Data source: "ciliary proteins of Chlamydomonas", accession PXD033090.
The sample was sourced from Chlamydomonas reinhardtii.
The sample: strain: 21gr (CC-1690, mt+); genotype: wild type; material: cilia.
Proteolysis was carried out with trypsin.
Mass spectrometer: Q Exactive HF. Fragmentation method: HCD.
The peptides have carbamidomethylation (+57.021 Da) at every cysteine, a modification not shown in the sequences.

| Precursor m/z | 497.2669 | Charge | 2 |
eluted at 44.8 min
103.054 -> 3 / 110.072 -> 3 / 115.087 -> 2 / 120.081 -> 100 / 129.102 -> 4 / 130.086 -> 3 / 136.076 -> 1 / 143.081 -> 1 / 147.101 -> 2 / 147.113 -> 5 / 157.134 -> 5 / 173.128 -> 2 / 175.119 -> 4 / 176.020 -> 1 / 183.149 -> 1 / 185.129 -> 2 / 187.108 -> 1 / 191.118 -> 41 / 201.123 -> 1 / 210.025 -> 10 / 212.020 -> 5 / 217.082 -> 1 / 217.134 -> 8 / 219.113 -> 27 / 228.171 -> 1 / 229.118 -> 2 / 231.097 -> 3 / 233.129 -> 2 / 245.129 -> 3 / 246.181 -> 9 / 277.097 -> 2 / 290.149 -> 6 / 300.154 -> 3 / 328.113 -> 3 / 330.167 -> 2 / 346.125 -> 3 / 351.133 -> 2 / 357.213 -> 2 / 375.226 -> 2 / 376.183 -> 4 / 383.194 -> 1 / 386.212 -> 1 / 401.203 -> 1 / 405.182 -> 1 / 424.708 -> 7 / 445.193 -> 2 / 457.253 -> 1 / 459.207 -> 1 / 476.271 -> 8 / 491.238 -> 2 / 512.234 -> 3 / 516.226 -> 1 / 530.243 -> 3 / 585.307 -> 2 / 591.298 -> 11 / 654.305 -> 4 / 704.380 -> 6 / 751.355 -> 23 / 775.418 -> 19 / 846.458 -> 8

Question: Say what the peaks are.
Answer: 147.113 is y1 +K, 246.181 is y2 +V, 375.226 is y3 +E, 476.271 is y4 +T, 591.298 is y5 +D, 704.380 is y6 +I, 775.418 is y7 +A, 846.458 is y8 +A, 219.113 is b2 +FA, 290.149 is b3 +A, 129.102 is y1-H2O, 130.086 is y1-NH3, 228.171 is y2-H2O, 357.213 is y3-H2O, 191.118 is a2, 115.087 is internal AA-CO, 143.081 is internal AA, 157.134 is internal AI-CO, 185.129 is internal AI, 201.123 is internal ID-CO, 217.082 is internal DT, 229.118 is internal ID, 231.097 is internal TE, 300.154 is internal AID, 328.113 is internal DTE-H2O, 330.167 is internal IDT, 346.125 is internal DTE, 401.203 is internal AIDT, 445.193 is internal DTEV, 459.207 is internal IDTE, 120.081 is immonium F

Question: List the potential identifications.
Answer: FAAIDTEVK [confident, 99%]